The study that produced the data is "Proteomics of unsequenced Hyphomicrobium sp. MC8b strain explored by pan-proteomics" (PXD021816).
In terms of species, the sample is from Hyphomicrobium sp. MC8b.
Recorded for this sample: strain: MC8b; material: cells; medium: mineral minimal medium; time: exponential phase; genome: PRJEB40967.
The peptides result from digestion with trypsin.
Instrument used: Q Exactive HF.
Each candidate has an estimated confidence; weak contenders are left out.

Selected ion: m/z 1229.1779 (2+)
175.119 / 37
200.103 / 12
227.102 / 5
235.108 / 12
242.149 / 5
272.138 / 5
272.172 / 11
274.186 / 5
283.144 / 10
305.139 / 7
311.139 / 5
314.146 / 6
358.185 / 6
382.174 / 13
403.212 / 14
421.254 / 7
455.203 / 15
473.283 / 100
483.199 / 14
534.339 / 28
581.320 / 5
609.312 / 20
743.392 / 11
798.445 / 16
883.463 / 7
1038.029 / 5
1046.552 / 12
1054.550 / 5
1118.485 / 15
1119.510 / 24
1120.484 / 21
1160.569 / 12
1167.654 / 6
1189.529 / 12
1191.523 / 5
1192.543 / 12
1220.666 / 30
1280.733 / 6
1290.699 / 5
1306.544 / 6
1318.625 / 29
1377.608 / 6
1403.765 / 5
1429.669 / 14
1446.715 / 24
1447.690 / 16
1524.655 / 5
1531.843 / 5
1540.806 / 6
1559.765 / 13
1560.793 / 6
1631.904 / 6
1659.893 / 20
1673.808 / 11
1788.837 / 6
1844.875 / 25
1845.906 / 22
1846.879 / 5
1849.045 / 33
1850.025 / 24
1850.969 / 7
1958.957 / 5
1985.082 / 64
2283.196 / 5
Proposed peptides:
- AYFARPVLQMLLQQPLN[+0.9840]LANR	0.50
- AYFARPVLQMLLQQPLN[+0.9840]IANR	0.50
These differ only by I and L, which have the same mass.
Measured neutral mass: 2456.341 Da
Peak identities (best match): 175.119 (y1) | 473.283 (y4) | 798.445 (y7) | 1054.550 (y9) | 1167.654 (y10) | 1280.733 (y11) | 1849.045 (y16) | 235.108 (b2) | 382.174 (b3) | 609.312 (b5) | 1290.699 (b11) | 1403.765 (b12) | 1531.843 (b13) | 1659.893 (b14) | 1985.082 (b17) | 2283.196 (b20) | 272.138 (y2-NH3) | 1160.569 (b10-NH3) | 581.320 (a5) | 1631.904 (a14) | 1220.666 (precursor-NH3 2+) | 242.149 (int LQ) | 283.144 (int YF-CO) | 311.139 (int YF)